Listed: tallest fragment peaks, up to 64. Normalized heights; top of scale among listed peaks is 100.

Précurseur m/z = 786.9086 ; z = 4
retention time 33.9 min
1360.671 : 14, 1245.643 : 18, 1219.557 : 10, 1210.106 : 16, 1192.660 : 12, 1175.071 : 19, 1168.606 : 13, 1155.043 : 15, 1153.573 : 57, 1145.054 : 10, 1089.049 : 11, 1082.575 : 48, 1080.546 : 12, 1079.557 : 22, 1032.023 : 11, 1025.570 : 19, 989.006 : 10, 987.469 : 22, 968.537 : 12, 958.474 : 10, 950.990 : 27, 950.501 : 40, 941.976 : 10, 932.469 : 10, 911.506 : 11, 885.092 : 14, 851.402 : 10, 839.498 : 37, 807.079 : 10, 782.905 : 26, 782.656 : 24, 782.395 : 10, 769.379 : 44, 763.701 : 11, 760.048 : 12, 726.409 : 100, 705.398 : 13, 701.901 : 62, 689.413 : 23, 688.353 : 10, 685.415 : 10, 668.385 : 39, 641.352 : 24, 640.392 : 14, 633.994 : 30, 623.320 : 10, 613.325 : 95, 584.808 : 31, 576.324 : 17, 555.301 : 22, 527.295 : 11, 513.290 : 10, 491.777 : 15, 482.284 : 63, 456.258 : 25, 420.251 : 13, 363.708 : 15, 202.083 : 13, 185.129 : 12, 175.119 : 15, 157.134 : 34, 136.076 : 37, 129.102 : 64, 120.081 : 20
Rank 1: RGQVNLKDAADIKNNFDYGGEILMGHLR - near certain
Modified residues: none
Elemental formula: C136H218N42O42S
Calculated mass: 3143.5935 Da
Precursor error: +3.8 ppm
Intensity explained: 67%
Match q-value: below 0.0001
Protein: Glutamine amidotransferase class-II (Amuc_0458, B2UNI4)
Residues whose order the peaks leave open: R1-N5, N14-F16, G25-L27
Explained peaks:
1360.671 : 14 y12, 1245.643 : 18 y11, 1219.557 : 10 ?, 1210.106 : 16 b22++, 1192.660 : 12 ?, 1175.071 : 19 y21++, 1168.606 : 13 b11, 1155.043 : 15 ?, 1153.573 : 57 b21++, 1145.054 : 10 b21-NH3++, 1089.049 : 11 b20++, 1082.575 : 48 y10, 1080.546 : 12 ?, 1079.557 : 22 ?, 1032.023 : 11 b18++, 1025.570 : 19 ?, 989.006 : 10 y17++, 987.469 : 22 ?, 968.537 : 12 y8, 958.474 : 10 ?, 950.990 : 27 ?, 950.501 : 40 ?, 941.976 : 10 b17-NH3++, 932.469 : 10 y16++, 911.506 : 11 b8, 885.092 : 14 ?, 851.402 : 10 ?, 839.498 : 37 y7, 807.079 : 10 b22+++, 782.905 : 26 precursor-NH3++++ M+1, 782.656 : 24 precursor-NH3++++, 782.395 : 10 ?, 769.379 : 44 b21+++, 763.701 : 11 ?, 760.048 : 12 ?, 726.409 : 100 y6, 705.398 : 13 b13++, 701.901 : 62 ?, 689.413 : 23 ?, 688.353 : 10 b18+++, 685.415 : 10 ?, 668.385 : 39 b6, 641.352 : 24 b12++, 640.392 : 14 a6, 633.994 : 30 b17+++, 623.320 : 10 y11++, 613.325 : 95 y5, 584.808 : 31 b11++, 576.324 : 17 ?, 555.301 : 22 b5, 527.295 : 11 b10++, 513.290 : 10 ?, 491.777 : 15 b9++, 482.284 : 63 y4, 456.258 : 25 b8++, 420.251 : 13 y7++, 363.708 : 15 y6++, 202.083 : 13 ?, 185.129 : 12 ?, 175.119 : 15 y1, 157.134 : 34 ?, 136.076 : 37 immonium Y, 129.102 : 64 ?, 120.081 : 20 immonium F

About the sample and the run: Source organism: Akkermansia muciniphila ATCC BAA-835. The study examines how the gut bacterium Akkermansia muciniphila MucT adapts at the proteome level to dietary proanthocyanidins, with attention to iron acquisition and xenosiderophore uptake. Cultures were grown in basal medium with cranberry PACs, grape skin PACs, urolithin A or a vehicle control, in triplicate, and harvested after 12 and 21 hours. The sample: strain: MucT (ATCC BAA-835); material: cells; medium: basal medium; treatment: vehicle control; time: 21 h. Protease for the digest: trypsin. MS instrument: Orbitrap Exploris 480 | fragmentation: HCD.